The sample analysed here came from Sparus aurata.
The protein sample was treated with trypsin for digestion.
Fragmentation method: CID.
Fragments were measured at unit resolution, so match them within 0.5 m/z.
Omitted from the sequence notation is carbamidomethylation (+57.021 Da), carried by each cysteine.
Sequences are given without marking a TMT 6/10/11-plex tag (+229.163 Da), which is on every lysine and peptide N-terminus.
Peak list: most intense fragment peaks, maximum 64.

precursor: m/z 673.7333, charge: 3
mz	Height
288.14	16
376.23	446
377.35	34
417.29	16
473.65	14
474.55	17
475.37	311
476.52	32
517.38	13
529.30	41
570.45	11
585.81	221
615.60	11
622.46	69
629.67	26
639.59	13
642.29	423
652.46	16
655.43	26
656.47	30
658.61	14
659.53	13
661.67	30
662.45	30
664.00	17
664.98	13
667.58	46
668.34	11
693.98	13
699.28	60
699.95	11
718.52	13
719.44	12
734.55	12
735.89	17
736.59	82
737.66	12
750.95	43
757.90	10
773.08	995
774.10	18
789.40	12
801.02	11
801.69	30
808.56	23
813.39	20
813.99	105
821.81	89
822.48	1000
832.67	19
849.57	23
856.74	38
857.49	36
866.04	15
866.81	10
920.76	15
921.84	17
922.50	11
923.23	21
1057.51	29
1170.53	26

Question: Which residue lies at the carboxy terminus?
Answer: Residue: lysine (K).

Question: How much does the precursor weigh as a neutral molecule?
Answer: 2018.178 Da = 3 × (m/z − 1.00728).

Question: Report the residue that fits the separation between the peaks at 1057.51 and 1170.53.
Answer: The gap is 113.02, which matches leucine or isoleucine (L/I), residue mass 113.08.

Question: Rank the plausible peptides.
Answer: DLSLVNDALLNFVK
Estimated confidence: high
Alternatives: n/a

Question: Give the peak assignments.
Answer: [(822.48, "b13++"), (773.08, "b12++"), (376.23, "y1"), (642.29, "b10++"), (475.37, "y2"), (585.81, "b9++"), (736.59, "y4"), (622.46, "y3"), (529.30, "b8++"), (377.35, "y1 M+1"), (476.52, "y2 M+1"), (1057.51, "b8"), (1170.53, "b9"), (849.57, "y5"), (813.39, "b13-H2O++"), (737.66, "y4 M+1")]

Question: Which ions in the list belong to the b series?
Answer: b8, b9, b10, b12 and b13.

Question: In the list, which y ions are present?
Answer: y1, y2, y3, y4 and y5.

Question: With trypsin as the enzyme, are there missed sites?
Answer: None present.

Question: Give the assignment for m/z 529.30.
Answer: The peak at m/z 529.30 is b8++: the first 8 residues (DLSLVNDA), charge 2+.